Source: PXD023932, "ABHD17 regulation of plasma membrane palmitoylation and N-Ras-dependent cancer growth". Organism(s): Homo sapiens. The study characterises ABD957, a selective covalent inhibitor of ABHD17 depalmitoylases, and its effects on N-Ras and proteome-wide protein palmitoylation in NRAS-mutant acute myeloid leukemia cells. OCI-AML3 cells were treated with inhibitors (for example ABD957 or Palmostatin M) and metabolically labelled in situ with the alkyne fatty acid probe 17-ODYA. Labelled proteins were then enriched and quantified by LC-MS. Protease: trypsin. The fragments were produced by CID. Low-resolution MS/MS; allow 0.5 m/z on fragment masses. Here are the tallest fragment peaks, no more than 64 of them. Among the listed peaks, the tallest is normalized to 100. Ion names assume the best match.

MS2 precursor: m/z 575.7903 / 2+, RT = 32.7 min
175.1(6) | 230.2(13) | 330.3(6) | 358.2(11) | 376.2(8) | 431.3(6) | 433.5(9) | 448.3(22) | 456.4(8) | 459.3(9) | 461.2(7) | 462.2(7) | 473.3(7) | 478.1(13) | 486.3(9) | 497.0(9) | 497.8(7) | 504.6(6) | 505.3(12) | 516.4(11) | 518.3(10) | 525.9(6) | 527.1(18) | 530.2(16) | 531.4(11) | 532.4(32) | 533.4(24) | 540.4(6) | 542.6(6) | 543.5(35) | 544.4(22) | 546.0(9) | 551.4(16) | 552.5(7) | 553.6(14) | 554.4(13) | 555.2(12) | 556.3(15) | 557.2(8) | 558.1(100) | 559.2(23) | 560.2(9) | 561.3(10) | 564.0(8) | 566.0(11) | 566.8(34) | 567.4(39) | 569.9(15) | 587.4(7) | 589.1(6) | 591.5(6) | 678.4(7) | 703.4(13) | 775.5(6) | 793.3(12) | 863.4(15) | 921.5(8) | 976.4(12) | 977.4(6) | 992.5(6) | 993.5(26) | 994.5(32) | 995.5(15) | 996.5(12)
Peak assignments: y(1)+ at 175.1, a(1)+ at 330.3, b(1)+ at 358.2, y(3)+ at 448.3, b(2)+ at 459.3, b(3)-H2O+ at 556.3, parent-H2O++ at 566.8, b(4)+ at 703.4, y(6)-H2O+ at 775.5, y(6)+ at 793.3, b(5)+ at 863.4, b(6)+ at 976.4, b(6)+ M+1 at 977.4
ID: (+229.16)-QTDEC(+57.02)IR
Est. probability: 95%
Elemental formula: C43[13C]4H80N13[15N]O17S
Calculated mass: 1149.5651 Da
Precursor error: +0.8 ppm
Matched intensity: 18%
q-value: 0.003
Protein match: Rho guanine nucleotide exchange factor 6 (ARHGEF6, Q15052)
Location: 759-765
Species: Homo sapiens
Stretches of unproven order: D3-E4